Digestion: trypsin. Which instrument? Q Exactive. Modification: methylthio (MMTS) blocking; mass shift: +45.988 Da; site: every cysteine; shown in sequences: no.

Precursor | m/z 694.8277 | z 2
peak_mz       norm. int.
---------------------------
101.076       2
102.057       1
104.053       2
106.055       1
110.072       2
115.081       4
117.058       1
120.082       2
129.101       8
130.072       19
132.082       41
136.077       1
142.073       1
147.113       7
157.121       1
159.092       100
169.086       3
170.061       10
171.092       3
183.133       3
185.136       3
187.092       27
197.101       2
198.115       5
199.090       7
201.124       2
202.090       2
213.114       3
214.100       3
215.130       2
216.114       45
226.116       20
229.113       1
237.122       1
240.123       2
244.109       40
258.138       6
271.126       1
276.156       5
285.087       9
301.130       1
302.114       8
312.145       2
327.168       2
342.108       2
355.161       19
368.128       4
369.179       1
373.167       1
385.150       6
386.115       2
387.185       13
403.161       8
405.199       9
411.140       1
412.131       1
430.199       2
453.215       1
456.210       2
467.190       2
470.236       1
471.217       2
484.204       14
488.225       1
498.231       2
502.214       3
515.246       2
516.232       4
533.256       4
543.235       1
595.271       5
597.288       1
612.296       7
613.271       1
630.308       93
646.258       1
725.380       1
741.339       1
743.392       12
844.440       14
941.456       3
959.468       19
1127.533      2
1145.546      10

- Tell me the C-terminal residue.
  Lysine (K).

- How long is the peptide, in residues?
  It has 11 residues.

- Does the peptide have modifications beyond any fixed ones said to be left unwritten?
  No reportable modification.

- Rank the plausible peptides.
  * GWWDTLPQEEK [secure, 99%]

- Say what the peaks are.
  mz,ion
129.10,y1-H2O
147.11,y1
159.09,Imm-W
216.11,a2
244.11,b2
276.16,y2
302.11,int. WD
355.16,int. PQE
373.17,int. WW
385.15,int. WDT-H2O
387.19,y3-H2O
403.16,int. WDT
405.20,y3
484.20,int. PQEE
515.25,y4-H2O
516.23,y4-NH3
533.26,y4
612.30,y5-H2O
630.31,y5
646.26,b5
725.38,y6-H2O
741.34,b6-H2O
743.39,y6
844.44,y7
941.46,y8-H2O
959.47,y8
1127.53,y9-H2O
1145.55,y9

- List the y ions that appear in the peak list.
  y1, y2, y3, y4, y5, y6, y7, y8 and y9.

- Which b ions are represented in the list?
  b2 and b5.

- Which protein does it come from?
  4-alpha-glucanotransferase, chloroplastic/amyloplastic (DPEP, Q06801), residues 479 to 489; it is shared, with other genes numbering 2.